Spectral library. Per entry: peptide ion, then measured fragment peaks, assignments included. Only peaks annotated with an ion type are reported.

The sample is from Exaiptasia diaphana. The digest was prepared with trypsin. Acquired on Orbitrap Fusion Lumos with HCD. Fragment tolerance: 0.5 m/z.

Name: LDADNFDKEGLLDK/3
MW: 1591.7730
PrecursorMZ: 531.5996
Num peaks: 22
120.10 9 imm(F)
129.04 40 y1-H2O
147.09 18 y1
201.11 29 a2
229.07 26 b2
244.08 16 y2-H2O
262.06 25 y2
375.13 14 y3
470.16 7 y4-H2O
488.25 6 y4
545.22 15 y5
589.83 20 y10^2
647.48 24 y11^2
656.26 13 y6-H2O
674.31 14 y6
682.98 74 y12^2
740.48 100 y13^2
802.41 10 y7
917.33 21 y8
918.34 11 y8+i
1064.42 10 y9
1105.34 9 b10
ID confidence: almost certain, 99%